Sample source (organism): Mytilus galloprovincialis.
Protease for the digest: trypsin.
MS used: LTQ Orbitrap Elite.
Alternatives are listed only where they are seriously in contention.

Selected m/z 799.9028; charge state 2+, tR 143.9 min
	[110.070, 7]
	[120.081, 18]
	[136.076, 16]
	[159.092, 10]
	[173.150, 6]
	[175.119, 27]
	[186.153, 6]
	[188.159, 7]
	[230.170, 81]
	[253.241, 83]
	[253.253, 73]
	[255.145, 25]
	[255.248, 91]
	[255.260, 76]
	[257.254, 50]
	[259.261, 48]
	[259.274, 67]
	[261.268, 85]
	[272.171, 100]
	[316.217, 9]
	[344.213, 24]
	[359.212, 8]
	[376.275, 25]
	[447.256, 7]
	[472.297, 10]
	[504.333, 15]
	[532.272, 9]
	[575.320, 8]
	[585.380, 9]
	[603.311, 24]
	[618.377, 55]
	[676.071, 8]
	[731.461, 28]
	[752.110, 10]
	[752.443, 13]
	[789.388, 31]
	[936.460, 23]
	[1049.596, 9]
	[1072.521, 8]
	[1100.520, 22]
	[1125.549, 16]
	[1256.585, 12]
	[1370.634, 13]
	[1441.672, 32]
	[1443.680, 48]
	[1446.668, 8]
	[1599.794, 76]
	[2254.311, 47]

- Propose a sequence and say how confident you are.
  1) (+229.16)-NMGAWFYVEPR (very high)

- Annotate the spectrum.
  * 120.081 = immonium F
* 136.076 = immonium Y
* 159.092 = immonium W
* 175.119 = y1
* 230.170 = tag ion
* 255.145 = y2-NH3
* 272.171 = y2
* 316.217 = a1
* 344.213 = b1
* 447.256 = a2
* 532.272 = b3
* 575.320 = a4
* 603.311 = b4
* 789.388 = b5
* 936.460 = b6

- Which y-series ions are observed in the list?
  y1 and y2.